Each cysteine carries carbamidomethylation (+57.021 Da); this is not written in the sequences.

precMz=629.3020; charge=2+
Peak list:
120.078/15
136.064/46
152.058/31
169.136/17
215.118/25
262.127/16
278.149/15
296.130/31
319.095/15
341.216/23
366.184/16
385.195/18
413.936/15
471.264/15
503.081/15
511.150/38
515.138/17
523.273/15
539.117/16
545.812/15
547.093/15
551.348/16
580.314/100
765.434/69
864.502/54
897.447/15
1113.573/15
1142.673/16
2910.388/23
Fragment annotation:
immonium F 120.078
y(2) 278.149
NLI internal 341.216
y(9)^2 545.812
parent-H3PO4^2 580.314
y(6) 765.434
y(7) 864.502
Shortlist: {"S[+79.9663]PEVFNLIMK": "highly likely"}
PTMs: phosphorylation on S1 | Molecular formula: C54H89N12O18PS | Intensity explained: 39% | Cleavages seen: 4 of 9 | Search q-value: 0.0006

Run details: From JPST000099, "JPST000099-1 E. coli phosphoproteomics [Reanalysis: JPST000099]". Species sampled: Escherichia coli. Sample conditions: extract: phosphopeptide enrichment. Digestion was done with trypsin. Instrument = TripleTOF 5600.